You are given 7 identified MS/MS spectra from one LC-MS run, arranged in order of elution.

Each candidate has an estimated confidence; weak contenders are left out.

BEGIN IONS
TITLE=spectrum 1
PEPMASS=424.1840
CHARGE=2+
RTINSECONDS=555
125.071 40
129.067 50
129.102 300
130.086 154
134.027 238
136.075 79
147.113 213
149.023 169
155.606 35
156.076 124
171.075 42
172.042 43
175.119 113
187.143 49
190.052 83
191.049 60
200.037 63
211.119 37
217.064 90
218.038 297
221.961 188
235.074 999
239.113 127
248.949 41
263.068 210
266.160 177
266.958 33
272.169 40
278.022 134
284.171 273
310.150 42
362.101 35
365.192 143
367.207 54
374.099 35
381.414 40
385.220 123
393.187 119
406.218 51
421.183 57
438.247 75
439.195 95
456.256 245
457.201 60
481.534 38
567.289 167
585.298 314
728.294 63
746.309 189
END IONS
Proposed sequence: TC[+58.0055]EATHK 90%
Marked peaks:
129.10: y1-H2O
130.09: y1-NH3
147.11: y1
211.12: TH-CO internal
235.07: a2
239.11: TH internal
263.07: b2
266.16: y2-H2O
284.17: y2
310.15: ATH internal
362.10: C[+58.0055]EA internal
367.21: y3-H2O
374.10: b3-H2O
385.22: y3
438.25: y4-H2O
439.20: EATH internal
456.26: y4
567.29: y5-H2O
585.30: y5
728.29: y6-H2O
746.31: y6

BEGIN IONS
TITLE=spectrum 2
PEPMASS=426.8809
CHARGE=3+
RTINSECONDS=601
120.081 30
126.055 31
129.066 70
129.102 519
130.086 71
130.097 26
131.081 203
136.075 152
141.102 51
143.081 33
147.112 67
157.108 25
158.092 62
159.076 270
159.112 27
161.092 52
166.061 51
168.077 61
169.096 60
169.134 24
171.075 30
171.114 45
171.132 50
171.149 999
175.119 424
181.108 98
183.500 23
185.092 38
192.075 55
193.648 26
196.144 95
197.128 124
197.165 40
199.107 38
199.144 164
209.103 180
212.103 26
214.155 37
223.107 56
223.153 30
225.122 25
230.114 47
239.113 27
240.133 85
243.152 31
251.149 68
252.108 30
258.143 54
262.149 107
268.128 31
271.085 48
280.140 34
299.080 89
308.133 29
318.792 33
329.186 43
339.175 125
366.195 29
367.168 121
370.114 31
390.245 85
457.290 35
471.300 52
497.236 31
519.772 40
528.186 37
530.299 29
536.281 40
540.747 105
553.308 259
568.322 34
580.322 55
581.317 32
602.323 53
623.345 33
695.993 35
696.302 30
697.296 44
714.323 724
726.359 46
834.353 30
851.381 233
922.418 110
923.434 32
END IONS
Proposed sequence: VVSAAHC[+58.0055]YKSR 90%
Marked peaks:
131.08: SA-CO internal
136.08: Imm-Y
143.08: AA internal
157.11: y1-H2O
158.09: y1-NH3
159.08: SA internal
171.15: a2
175.12: y1
181.11: AH-CO internal
199.14: b2
209.10: AH internal
212.10: SAA-H2O internal
230.11: SAA internal
240.13: VSA-H2O internal
258.14: VSA internal
262.15: y2
271.09: HC[+58.0055]-CO internal
280.14: AAH internal
299.08: HC[+58.0055] internal
370.11: AHC[+58.0055] internal
390.25: y3
497.24: y8++
536.28: y4-NH3
540.75: y9++
553.31: y4
697.30: y5-NH3
714.32: y5
834.35: y6-NH3
851.38: y6
922.42: y7

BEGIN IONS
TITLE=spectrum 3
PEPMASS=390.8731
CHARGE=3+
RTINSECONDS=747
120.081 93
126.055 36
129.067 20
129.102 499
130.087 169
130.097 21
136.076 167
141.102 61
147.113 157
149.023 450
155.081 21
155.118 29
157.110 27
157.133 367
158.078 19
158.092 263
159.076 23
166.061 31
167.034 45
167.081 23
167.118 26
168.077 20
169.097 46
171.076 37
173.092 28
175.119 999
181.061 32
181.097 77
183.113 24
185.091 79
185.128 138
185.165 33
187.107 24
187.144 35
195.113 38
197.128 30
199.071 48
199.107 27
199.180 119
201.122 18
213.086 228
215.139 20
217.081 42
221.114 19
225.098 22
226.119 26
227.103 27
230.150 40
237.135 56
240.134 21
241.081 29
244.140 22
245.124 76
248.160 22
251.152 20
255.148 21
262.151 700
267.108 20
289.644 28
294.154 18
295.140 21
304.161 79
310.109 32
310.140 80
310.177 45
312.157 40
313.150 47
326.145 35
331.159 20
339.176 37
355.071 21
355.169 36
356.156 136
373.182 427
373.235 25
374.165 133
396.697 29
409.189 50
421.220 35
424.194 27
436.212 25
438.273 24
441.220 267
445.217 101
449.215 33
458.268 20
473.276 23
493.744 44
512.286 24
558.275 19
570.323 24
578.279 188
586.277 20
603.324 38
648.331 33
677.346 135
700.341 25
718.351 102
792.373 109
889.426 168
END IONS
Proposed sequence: LAPPDVHHER 99%
Calculated mass: 1169.5942 Da
Cleavages seen: 8 of 9
From protein: Zinc transporter 7 (Slc30a7, Q9JKN1)
Residues: 131-140
Protein's organism: Mus musculus
Residues whose order the peaks leave open: L1-A2
Marked peaks:
157.11: y1-H2O
157.13: a2
158.09: y1-NH3
167.12: b2-H2O
175.12: y1
185.13: b2
221.11: y3++
289.64: y4++
304.16: y2
310.14: PPD internal
312.16: PDV internal
339.18: y5++
424.19: y3-NH3
436.21: y7-H2O++
441.22: y3
445.22: y7++
449.22: PDVH internal
493.74: y8++
578.28: y4
677.35: y5
792.37: y6
889.43: y7

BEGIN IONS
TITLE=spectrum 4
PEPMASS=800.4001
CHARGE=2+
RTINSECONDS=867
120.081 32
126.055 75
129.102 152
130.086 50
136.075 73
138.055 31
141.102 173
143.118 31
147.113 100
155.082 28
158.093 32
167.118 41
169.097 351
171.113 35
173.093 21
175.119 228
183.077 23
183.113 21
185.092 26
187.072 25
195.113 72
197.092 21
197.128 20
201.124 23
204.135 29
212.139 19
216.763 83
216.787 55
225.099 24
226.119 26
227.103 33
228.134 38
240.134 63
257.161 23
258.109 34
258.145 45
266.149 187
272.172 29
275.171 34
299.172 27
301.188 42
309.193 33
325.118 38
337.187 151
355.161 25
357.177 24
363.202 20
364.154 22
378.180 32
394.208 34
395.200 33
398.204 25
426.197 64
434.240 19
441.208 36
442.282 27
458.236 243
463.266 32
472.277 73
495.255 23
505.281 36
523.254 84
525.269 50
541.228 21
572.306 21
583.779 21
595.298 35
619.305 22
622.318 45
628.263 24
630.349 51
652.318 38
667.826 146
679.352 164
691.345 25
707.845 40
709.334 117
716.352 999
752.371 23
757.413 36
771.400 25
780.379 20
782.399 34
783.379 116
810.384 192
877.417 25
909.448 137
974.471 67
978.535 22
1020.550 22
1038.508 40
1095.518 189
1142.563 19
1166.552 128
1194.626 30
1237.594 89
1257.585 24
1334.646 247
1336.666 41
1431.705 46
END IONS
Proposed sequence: PAPPAAGEVTGGHPGER 99%
Calculated mass: 1598.7801 Da
Cleavages seen: 13 of 16
From protein: Inner nuclear membrane protein Man1 (Lemd3, Q9WU40)
Residues: 174-190
Protein's organism: Mus musculus
Residues whose order the peaks leave open: P1-A2, P14-E16
Marked peaks:
141.10: a2
155.08: PG internal
158.09: y1-NH3
167.12: PP-CO internal
169.10: b2
175.12: y1
183.11: VT-H2O internal
187.07: GE internal
195.11: PP internal
201.12: VT internal
240.13: PAA internal
258.11: AGE internal
258.15: VTG internal
266.15: b3
337.19: APPA internal
357.18: AGEV internal
363.20: b4
394.21: PPAAG internal
426.20: PAAGE internal
434.24: b5
441.21: y4-NH3
458.24: y4
505.28: b6
523.25: PPAAGE internal
525.27: PAAGEV internal
583.78: y12++
595.30: y5
619.31: y13++
652.32: y6
667.83: y14++
691.35: b8
707.85: y15-NH3++
709.33: y7
716.35: y15++
810.38: y8
909.45: y9
1038.51: y10
1095.52: y11
1142.56: b13
1166.55: y12
1237.59: y13
1334.65: y14
1431.71: y15

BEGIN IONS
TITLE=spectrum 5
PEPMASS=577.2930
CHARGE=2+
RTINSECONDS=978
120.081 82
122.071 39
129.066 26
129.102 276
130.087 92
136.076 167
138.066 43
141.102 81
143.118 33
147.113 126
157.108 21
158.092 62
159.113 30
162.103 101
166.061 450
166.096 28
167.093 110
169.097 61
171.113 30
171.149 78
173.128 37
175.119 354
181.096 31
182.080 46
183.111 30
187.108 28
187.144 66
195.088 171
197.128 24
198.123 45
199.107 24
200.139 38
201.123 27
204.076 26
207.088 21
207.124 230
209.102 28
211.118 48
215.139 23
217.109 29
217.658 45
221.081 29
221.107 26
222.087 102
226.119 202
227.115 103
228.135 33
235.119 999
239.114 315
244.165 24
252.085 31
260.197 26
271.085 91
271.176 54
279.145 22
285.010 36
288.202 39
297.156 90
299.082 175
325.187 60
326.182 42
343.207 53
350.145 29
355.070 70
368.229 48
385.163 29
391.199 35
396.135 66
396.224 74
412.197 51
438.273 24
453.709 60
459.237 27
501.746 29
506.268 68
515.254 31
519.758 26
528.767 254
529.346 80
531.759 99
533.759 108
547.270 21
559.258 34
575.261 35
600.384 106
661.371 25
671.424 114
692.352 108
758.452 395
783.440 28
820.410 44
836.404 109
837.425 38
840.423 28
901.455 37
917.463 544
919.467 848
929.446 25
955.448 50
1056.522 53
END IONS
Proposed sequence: PHC[+58.0055]SAAGAILR 90%
From protein: Recombining binding protein suppressor of hairless (Rbpj, P31266)
Residues: 478-488
Protein's organism: Mus musculus
Marked peaks:
157.11: y1-H2O
158.09: y1-NH3
175.12: y1
207.12: a2
217.11: b2-H2O
235.12: b2
271.18: y2-NH3
288.20: y2
396.14: b3
519.76: y10-H2O++
528.77: y10++
529.35: y5
600.38: y6
671.42: y7
758.45: y8
901.46: y9-H2O
919.47: y9
1056.52: y10

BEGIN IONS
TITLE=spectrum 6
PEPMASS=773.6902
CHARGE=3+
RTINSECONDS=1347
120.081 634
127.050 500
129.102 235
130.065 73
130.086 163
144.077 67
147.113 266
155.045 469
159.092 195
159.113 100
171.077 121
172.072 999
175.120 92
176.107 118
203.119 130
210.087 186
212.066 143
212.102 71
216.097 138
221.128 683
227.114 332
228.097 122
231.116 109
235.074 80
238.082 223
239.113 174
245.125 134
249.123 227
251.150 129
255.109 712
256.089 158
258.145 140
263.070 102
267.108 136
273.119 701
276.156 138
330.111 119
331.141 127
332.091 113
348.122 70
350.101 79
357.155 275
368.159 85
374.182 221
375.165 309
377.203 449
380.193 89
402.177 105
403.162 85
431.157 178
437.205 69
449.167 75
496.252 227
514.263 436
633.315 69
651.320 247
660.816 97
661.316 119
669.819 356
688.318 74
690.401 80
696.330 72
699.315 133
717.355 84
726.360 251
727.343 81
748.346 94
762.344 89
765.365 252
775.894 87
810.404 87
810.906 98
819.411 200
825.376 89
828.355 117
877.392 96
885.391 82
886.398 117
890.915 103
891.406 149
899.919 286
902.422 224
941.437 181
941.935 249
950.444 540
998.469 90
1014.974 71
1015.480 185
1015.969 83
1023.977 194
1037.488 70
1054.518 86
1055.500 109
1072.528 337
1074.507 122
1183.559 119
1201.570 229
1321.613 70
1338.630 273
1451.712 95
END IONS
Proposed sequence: GNTFTC[+58.0055]SVLHEGLHNHHTEK 90%
Marked peaks:
120.08: Imm-F
129.10: y1-H2O
130.09: y1-NH3
144.08: a2
147.11: y1
155.05: b2-NH3
172.07: b2
216.10: NT internal
235.07: TC[+58.0055]-CO internal
239.11: HT internal
245.13: a3
249.12: y4-NH3++
251.15: LH internal
255.11: b3-H2O
258.15: y2-H2O
263.07: TC[+58.0055] internal
267.11: HE internal
273.12: b3
276.16: y2
330.11: C[+58.0055]SV-H2O internal
332.09: TC[+58.0055]S-H2O internal
348.12: C[+58.0055]SV internal
350.10: TC[+58.0055]S internal
368.16: HTE internal
374.18: y6-H2O++
377.20: y3
380.19: LHE internal
402.18: b4-H2O
403.16: b4-NH3
449.17: TC[+58.0055]SV internal
496.25: y4-H2O
514.26: y4
633.32: y5-H2O
651.32: y5
660.82: y11-H2O++
661.32: y11-H2O++ 13C
669.82: y11++
717.36: y12-H2O++
726.36: y12++
765.37: y6
775.89: y13++
810.40: y14-H2O++
810.91: y14-H2O++ 13C
819.41: y14++
885.39: y7-NH3
890.92: y15-H2O++
891.41: y15-NH3++
899.92: y15++
902.42: y7
941.44: y16-H2O++
941.94: y16-NH3++
950.44: y16++
1014.97: y17-H2O++
1023.98: y17++
1054.52: y9-H2O
1055.50: y9-NH3
1072.53: y9
1074.51: y18++
1183.56: y10-H2O
1201.57: y10
1321.61: y11-NH3
1338.63: y11
1451.71: y12

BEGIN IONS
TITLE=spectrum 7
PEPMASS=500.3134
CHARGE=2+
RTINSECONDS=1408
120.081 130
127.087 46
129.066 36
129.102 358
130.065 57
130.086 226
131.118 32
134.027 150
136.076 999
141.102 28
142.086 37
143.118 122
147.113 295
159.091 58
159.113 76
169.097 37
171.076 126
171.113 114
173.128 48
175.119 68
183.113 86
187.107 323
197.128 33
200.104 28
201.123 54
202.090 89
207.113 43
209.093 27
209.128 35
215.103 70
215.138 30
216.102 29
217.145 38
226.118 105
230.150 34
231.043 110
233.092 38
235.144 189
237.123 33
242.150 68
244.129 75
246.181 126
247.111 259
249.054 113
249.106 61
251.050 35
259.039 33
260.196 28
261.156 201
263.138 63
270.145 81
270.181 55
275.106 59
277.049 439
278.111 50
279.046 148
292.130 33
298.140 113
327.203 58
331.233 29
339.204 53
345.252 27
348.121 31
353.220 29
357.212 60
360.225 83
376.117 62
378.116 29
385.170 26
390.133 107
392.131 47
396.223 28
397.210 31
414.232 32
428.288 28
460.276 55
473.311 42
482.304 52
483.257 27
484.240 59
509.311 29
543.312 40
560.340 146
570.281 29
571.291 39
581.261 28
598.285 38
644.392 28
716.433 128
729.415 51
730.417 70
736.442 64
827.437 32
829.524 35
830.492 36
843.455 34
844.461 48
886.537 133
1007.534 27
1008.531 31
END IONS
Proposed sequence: LGLK[Formyl]SLVNK 90%
Calculated mass: 998.6124 Da
Cleavages seen: 8 of 8
From protein: Histone H1.1 (H1-1, P43275)
Residues: 84-92
Protein's organism: Mus musculus
Residues whose order the peaks leave open: none
Marked peaks:
129.10: y1-H2O
130.09: y1-NH3
143.12: a2
147.11: y1
171.11: b2
244.13: y2-NH3
261.16: y2
360.23: y3
473.31: y4
509.31: b5-H2O
543.31: y5-NH3
560.34: y5
716.43: y6
829.52: y7
886.54: y8

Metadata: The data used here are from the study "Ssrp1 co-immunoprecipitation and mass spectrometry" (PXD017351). Sample from Mus musculus. The study asks how the histone H2A/H2B chaperone FACT silences endogenous retroviruses in mouse embryonic stem cells. To find Ssrp1 interaction partners, HA-tagged Ssrp1 was immunoprecipitated from mouse embryonic stem cells and compared with cells expressing the HA tag alone. Sample details: strain: E14 embryonic stem cells; material: cells; treatment: bait: 3HA-Ssrp1; extract: anti-HA immunoprecipitation. Digestion: trypsin. Setup: Q Exactive, HCD.